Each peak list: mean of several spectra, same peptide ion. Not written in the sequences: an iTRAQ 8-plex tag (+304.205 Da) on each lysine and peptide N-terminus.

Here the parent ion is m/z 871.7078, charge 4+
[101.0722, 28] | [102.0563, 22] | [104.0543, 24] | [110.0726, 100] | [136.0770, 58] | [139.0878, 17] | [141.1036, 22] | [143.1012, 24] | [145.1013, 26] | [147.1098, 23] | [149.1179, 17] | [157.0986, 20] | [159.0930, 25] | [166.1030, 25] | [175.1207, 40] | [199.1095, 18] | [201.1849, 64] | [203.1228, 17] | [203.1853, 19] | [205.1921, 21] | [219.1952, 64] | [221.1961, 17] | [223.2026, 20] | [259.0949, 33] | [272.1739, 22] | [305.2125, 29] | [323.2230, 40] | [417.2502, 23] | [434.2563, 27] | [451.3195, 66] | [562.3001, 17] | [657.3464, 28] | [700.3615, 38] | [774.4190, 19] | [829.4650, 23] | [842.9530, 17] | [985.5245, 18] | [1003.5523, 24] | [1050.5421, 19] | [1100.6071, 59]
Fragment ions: y1 = 175.12; y3 = 417.25; y9 = 1003.55; y10 = 1100.61; b1 = 434.26; b11²⁺ = 774.42; b12²⁺ = 842.95; b12³⁺ = 562.30; b15²⁺ = 985.52; b15³⁺ = 657.35; b16³⁺ = 700.36; internal TP = 199.11; imm Q = 101.07; imm E = 102.06; imm M = 104.05; imm H = 110.07; imm Y = 136.08; cleaved tag = 305.21
Candidates: {"ELLTQMGHLYGHVADELATPSSAILDIER": 0.90}
Bonds covered: 9 of 28
Order taken from the database: L2-G11, V13-D15, L17-T19, S21-D26, I27-E28

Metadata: The biological source of the sample is Escherichia coli. The method of fragmentation was HCD.